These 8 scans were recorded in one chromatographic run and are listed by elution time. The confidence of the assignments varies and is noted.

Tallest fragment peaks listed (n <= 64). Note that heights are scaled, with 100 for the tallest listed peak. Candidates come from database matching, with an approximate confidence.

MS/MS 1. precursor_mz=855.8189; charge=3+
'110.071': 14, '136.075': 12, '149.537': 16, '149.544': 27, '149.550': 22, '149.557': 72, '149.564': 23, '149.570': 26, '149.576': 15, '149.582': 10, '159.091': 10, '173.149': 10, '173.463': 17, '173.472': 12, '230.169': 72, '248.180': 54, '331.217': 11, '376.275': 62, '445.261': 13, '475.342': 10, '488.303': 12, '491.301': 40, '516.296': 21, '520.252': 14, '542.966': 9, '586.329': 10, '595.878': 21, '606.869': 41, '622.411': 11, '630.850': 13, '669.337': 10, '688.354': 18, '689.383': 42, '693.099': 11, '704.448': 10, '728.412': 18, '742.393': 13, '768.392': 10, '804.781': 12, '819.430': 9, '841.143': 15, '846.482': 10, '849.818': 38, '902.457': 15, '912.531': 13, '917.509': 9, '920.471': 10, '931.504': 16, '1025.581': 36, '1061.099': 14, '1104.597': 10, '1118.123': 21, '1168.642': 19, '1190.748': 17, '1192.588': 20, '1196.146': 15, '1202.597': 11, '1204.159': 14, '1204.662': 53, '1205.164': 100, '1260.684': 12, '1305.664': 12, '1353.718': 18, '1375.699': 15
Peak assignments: 376.275: y1 +K(tmt), 704.448: y5, 1190.748: y7 +K(tmt)E, 595.878: y7++, 912.531: y13++, 1025.581: y15++ +PE, 1061.099: y16++ +A, 1118.123: y17++ +N, 331.217: b1 +(tmt)-T, 445.261: b2 +N, 516.296: b3 +A, 742.393: b5 +PE, 1375.699: b11, 931.504: b13++ +K(tmt)E, 488.303: a3, 849.818: parent-H2O+++, 230.169: tag ion
Potential peptides: {"(tmt)-TNAPEIQAAIDK(tmt)EGAISK(tmt) with a sodium ion in place of a proton (+21.982 Da); the site is not settled": "40%"}
Observed mass: 2564.435 Da

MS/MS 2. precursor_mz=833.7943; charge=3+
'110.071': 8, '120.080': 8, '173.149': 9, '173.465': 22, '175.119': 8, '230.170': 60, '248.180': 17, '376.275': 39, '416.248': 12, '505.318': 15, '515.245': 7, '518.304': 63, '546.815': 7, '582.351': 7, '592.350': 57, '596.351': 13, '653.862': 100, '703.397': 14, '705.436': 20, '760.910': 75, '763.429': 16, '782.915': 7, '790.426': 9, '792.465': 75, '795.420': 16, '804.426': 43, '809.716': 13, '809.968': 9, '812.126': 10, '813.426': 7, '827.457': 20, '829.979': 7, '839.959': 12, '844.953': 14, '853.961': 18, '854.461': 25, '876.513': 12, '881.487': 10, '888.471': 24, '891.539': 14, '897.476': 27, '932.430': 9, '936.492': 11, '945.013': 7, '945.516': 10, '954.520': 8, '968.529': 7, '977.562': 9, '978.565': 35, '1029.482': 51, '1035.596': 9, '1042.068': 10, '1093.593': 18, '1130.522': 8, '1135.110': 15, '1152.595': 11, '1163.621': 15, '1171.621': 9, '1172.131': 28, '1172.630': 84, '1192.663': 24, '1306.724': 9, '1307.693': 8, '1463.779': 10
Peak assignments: 376.275: y1 +K(tmt), 505.318: y2 +E, 592.350: y3 +S, 705.436: y4 +I, 792.465: y5 +S, 891.539: y6 +V, 978.565: y7 +S, 1093.593: y8 +D, 1192.663: y9 +V, 1307.693: y10 +D, 1463.779: y12 +GV, 968.529: y14++ +K(tmt)D, 1042.068: y15++ +F, 416.248: b1 +(tmt)-W, 1035.596: b4 +FK(tmt)D, 518.304: b4++, 546.815: b5++ +G, 596.351: b6++ +V, 1306.724: b7 +D, 653.862: b7++, 703.397: b8++ +V, 760.910: b9++ +D, 804.426: b10++ +S, 853.961: b11++ +V, 897.476: b12++ +S, 795.420: b10-H2O++, 844.953: b11-H2O++, 888.471: b12-H2O++, 945.013: b13-H2O++, 827.457: parent-H2O+++, 120.080: F immonium, 230.170: tag ion, 854.461: b11++ iso1, 945.516: b13-H2O++ iso1
Potential peptides: {"(tmt)-WFK(tmt)DGVDVDSVSISEK(tmt) as its M+1 isotope": "99%"}
Calculated monoisotopic mass: 2497.3673 Da
Source protein: DUF1348-domain-containing protein (CTHT_0014350, G0S1P6)
Species: Chaetomium thermophilum
Observed mass: 2498.361 Da (M+1 peak)

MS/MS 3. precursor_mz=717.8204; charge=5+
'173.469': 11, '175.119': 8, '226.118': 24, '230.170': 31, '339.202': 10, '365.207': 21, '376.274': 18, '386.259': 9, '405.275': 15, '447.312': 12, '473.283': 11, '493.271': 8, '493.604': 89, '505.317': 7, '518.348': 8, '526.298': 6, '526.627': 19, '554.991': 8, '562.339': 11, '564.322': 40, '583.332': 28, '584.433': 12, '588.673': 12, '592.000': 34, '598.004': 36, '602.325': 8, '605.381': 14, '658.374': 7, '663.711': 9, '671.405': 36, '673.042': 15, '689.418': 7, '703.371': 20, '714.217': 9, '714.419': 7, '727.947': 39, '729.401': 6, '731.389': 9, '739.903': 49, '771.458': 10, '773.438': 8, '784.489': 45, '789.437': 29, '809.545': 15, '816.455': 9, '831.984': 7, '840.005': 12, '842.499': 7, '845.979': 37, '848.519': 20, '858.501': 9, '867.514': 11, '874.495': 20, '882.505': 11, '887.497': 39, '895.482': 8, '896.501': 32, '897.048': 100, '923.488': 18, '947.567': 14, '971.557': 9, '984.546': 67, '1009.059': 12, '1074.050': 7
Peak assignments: 175.119: y1 +R, 473.283: y4 +ALN, 602.325: y5 +E, 703.371: y6 +T, 816.455: y7 +I, 887.497: y8 +A, 984.546: y9 +P, 671.405: y10++ +K(tmt), 727.947: y11++ +I, 784.489: y12++ +L, 848.519: y13++ +Q, 897.048: y14++ +P, 947.567: y15++ +T, 729.401: b4, 365.207: b4++, 739.903: b8++, 493.604: b8+++, 789.437: b9++ +V, 526.627: b9+++, 845.979: b10++ +L, 564.322: b10+++, 896.501: b11++ +T, 598.004: b11+++, 1009.059: b13++ +PQ, 673.042: b13+++, 867.514: b16+++ +LIK(tmt), 840.005: y13-NH3++, 731.389: b8-NH3++, 714.217: parent-NH3^5, 226.118: internal-PQ, 339.202: internal-PQL, 584.433: internal-LIK(tmt), 809.545: internal-PQLIK(tmt), 230.170: tag ion, 714.419: parent-NH3^5 iso1
Potential peptides: {"(tmt)-VREDYK(tmt)NDVLTPQLIK(tmt)PAITEALNR as its M+1 isotope": "99%"}
Calculated monoisotopic mass: 3583.0706 Da
Source protein: Tyrosine--tRNA ligase (CTHT_0045260, G0S9B8)
Species: Chaetomium thermophilum
Observed mass: 3584.066 Da (M+1 peak)

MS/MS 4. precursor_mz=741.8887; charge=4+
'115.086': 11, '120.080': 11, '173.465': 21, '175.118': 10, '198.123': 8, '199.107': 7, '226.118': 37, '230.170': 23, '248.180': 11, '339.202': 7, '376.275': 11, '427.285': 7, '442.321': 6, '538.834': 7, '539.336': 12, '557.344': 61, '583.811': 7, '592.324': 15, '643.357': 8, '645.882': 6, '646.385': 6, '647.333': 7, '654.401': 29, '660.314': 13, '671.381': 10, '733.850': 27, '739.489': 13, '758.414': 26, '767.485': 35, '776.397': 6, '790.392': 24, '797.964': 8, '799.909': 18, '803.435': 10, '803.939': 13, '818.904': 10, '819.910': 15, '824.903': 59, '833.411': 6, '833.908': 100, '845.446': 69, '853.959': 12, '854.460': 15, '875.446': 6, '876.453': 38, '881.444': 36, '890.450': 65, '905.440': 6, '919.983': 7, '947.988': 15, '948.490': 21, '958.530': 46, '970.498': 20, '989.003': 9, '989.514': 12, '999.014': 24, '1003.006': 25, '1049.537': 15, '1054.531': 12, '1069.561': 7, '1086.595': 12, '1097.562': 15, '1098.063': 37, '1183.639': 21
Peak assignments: 175.118: y1 +R, 557.344: y5, 671.381: y6 +N, 758.414: y7 +S, 845.446: y8 +S, 958.530: y9 +I, 1086.595: y10 +Q, 1183.639: y11 +P, 592.324: y11++, 905.440: b7, 660.314: b10++ +REE, 733.850: b11++ +F, 790.392: b12++ +L, 833.908: b13++ +S, 890.450: b14++ +L, 1003.006: b16++ +PQ, 1069.561: y10-NH3, 583.811: y11-NH3++, 824.903: b13-H2O++, 881.444: b14-H2O++, 198.123: internal-PQ-CO, 226.118: internal-PQ, 339.202: internal-LPQ, 120.080: F immonium, 230.170: tag ion
Potential peptides: {"(tmt)-DSSGTIDREEFLSLPQISSNPLATR as its M+2 isotope": "99%"}
Calculated monoisotopic mass: 2961.5246 Da
Source protein: Calcineurin subunit B (CTHT_0067720, G0SGV6)
Species: Chaetomium thermophilum
Observed mass: 2963.526 Da (M+2 peak)

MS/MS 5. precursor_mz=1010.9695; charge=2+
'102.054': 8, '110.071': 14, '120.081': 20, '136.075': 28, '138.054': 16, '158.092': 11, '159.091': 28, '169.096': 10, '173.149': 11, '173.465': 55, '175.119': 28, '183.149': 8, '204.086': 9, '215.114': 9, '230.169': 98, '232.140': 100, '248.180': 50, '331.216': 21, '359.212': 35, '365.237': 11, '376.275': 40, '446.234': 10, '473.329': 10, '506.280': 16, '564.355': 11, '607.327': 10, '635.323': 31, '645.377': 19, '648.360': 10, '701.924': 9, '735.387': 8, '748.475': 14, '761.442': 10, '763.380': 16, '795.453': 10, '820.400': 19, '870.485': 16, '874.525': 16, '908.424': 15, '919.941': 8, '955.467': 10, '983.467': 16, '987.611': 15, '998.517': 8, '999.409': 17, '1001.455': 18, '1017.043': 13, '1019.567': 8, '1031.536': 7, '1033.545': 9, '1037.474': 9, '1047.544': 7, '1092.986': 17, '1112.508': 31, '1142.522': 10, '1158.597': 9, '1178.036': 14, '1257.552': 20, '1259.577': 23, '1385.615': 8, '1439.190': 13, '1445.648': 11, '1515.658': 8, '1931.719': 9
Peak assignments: 175.119: y1 +R, 232.140: y2 +G, 446.234: y4 +VD, 908.424: y7 +FWE, 1037.474: y8 +E, 1257.552: y10 +GY, 1385.615: y11 +Q, 359.212: b1 +(tmt)-E, 506.280: b2 +F, 635.323: b3 +E, 763.380: b4 +Q, 820.400: b5 +G, 983.467: b6 +Y, 1112.508: b7 +E, 1259.577: b8 +F, 1445.648: b9 +W, 158.092: y1-NH3, 215.114: y2-NH3, 331.216: a1, 607.327: a3, 735.387: a4, 955.467: a6, 1001.455: parent-H2O++, 102.054: E immonium, 120.081: F immonium, 136.075: Y immonium, 159.091: W immonium, 230.169: tag ion
Potential peptides: {"(tmt)-EFEQGYEFWEVDGR as its M+1 isotope": "99%"}
Calculated monoisotopic mass: 2018.9213 Da
Source protein: Putative F-box protein (CTHT_0061580, G0SFC7)
Species: Chaetomium thermophilum
Observed mass: 2019.924 Da (M+1 peak)

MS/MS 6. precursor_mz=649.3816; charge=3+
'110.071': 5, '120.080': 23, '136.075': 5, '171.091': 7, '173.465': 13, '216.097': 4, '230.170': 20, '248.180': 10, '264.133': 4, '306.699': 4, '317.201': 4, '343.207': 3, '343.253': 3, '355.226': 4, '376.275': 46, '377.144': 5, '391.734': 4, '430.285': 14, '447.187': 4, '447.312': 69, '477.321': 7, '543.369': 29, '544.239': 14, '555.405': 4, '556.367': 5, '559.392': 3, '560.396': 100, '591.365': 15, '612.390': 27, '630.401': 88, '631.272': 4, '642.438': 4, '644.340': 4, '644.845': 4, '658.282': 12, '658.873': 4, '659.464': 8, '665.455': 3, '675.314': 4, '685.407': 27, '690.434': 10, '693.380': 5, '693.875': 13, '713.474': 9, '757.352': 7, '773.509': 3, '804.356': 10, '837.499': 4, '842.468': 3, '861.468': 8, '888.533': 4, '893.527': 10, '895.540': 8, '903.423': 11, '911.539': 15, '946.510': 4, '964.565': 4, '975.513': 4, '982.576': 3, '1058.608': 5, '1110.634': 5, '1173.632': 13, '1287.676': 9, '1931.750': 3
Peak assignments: 376.275: y1 +K(tmt), 447.312: y2 +A, 560.396: y3 +L, 659.464: y4 +V, 773.509: y5 +N, 888.533: y6 +D, 658.873: y10++, 317.201: b1 +(tmt)-S, 430.285: b2 +L, 543.369: b3 +I, 630.401: b4 +S, 911.539: b7 +PPS, 1058.608: b8 +F, 1173.632: b9 +D, 1287.676: b10 +N, 642.438: y4-NH3, 693.380: y11-H2O++, 693.875: y11-NH3++, 612.390: b4-H2O, 893.527: b7-H2O, 377.144: internal-FDN, 447.187: internal-PSFD, 544.239: internal-PPSFD, 658.282: internal-PPSFDN, 120.080: F immonium, 230.170: tag ion
Potential peptides: {"(tmt)-SLISPPSFDNVLAK(tmt)": "99%"}
Calculated monoisotopic mass: 1945.1290 Da
Source protein: GTPase rac-like protein (CTHT_0013050, G0S1B9)
Species: Chaetomium thermophilum
Observed mass: 1945.123 Da
Specificity: one end was not made by the enzyme

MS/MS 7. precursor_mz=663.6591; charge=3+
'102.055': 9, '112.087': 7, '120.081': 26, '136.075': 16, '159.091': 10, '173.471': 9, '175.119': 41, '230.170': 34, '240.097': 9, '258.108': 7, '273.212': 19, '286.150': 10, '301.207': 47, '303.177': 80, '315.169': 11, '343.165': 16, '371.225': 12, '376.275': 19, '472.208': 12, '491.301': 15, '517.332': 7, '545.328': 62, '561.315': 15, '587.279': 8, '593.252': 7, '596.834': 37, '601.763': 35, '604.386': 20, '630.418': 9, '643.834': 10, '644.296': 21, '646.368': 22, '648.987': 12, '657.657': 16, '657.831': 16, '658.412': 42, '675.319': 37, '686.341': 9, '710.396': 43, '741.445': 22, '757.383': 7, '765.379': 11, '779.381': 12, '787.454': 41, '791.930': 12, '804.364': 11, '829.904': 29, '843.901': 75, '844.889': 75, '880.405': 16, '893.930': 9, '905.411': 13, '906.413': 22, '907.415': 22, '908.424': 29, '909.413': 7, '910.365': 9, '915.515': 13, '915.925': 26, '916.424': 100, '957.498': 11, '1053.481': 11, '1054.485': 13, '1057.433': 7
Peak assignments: no assignments
Potential peptides: unidentified
Observed mass: 1987.955 Da

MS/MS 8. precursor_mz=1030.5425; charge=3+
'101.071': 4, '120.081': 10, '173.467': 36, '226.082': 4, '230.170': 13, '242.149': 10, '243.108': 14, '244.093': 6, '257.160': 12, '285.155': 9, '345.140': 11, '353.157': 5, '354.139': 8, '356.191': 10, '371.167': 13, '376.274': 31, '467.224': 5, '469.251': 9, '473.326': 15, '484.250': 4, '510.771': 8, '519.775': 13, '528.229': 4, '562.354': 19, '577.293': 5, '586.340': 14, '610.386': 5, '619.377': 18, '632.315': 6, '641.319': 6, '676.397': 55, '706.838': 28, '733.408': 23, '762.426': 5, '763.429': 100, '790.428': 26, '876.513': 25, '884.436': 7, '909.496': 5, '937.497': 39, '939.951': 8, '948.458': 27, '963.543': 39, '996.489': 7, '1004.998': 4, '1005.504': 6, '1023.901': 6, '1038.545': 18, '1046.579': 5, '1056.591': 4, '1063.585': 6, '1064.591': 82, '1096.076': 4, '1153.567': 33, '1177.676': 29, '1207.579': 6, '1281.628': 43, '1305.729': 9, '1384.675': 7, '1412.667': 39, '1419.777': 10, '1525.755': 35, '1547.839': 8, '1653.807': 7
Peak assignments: 376.274: y1 +K(tmt), 562.354: y2 +W, 619.377: y3 +G, 676.397: y4 +G, 763.429: y5 +S, 876.513: y6 +L, 963.543: y7 +S, 1064.591: y8 +T, 1177.676: y9 +I, 1305.729: y10 +Q, 1419.777: y11 +N, 1547.839: y12 +Q, 586.340: b3 +(tmt)-LNE, 733.408: b4 +F, 790.428: b5 +G, 937.497: b6 +F, 1038.545: b7 +T, 1153.567: b8 +D, 1281.628: b9 +Q, 1046.579: y8-H2O, 909.496: a6, 226.082: internal-NE-H2O, 242.149: internal-IQ, 243.108: internal-QN, 244.093: internal-NE, 345.140: internal-TDQ, 356.191: internal-IQN, 371.167: internal-QNQ, 484.250: internal-IQNQ, 101.071: Q immonium, 120.081: F immonium, 230.170: tag ion
Potential peptides: {"(tmt)-LNEFGFTDQM(ox)IQNQITSLSGGWK(tmt) as its M+1 isotope": "90%"}
Calculated monoisotopic mass: 3087.5741 Da
Source protein: Elongation factor 3 (CTHT_0030910, G0S468)
Species: Chaetomium thermophilum
Observed mass: 3088.606 Da (M+1 peak)

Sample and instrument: Sample species: Thermochaetoides thermophila. Experimental condition: strain: CGMCC 3.17990; material: mycelium; medium: CCM medium; time: 3 days growth; temperature: 30, 50 and 55 °C mixed in one TMT set; fraction: 2. Digestion was done with trypsin. Acquisition: HCD on Q Exactive Plus.